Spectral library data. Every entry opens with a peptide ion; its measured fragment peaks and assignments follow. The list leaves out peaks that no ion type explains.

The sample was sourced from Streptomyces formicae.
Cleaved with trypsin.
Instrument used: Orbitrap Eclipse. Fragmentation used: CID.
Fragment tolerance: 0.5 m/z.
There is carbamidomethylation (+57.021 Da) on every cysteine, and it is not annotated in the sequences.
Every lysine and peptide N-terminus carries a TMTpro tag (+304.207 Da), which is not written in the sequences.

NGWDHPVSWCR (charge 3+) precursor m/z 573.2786
804.4  100% [y6]
777.4  61% [b4]
457.7  58% [b5 2+]
567.4  44% [prec-H2O 3+]
402.7  34% [y6 2+]
805.4  33% [y6 iso1]
608.2  30% [y4]
914.4  23% [b5]
471.2  18% [y7 2+]
778.4  15% [b4 iso1]
707.3  13% [y5]
462.2  11% [y7-H2O 2+]
555.8  9% [b7 2+]
546.8  8% [b7-H2O 2+]
896.4  8% [b5-H2O]
915.5  7% [b5 iso1]
662.3  7% [b3]
506.3  6% [b6 2+]
521.1  6% [y3]
609.2  6% [y4 iso1]
448.7  5% [b5-H2O 2+]
941.4  5% [y7]
How sure: confident, 99%